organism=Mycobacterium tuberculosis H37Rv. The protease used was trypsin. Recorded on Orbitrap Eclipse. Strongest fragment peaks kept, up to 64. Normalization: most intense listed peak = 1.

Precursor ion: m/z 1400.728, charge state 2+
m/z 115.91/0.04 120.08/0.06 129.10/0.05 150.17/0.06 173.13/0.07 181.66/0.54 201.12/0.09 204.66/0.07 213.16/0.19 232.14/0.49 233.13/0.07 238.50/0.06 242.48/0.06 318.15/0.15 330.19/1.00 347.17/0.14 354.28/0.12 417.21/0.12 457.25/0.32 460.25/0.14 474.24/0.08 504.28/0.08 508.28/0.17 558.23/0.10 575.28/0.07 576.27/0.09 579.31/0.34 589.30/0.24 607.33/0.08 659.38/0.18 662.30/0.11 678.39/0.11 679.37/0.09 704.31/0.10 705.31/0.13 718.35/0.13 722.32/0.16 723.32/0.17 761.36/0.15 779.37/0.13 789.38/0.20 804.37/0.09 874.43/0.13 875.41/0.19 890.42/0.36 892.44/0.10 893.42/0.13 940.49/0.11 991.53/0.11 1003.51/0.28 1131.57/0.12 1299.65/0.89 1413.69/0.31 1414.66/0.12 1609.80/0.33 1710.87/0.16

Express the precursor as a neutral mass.
2799.441 Da. Working: subtract the proton mass 1.00728 from the m/z, then multiply by 2.

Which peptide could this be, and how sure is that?
1. VLVTGFGPYGVTPVNPAQLTAEELDGR (confidence 99%)

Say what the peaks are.
y2: 232.14
y3: 347.17
y4: 460.25
y5: 589.30
y6: 718.35
y7: 789.38
y8: 890.42
y9: 1003.51
y10: 1131.57
y12: 1299.65
y13: 1413.69
y15: 1609.80
y16: 1710.87
b2: 213.16
b10: 991.53
int. VT-CO: 173.13
int. VT: 201.12
int. GPY: 318.15
int. PYGV: 417.21
immonium F: 120.08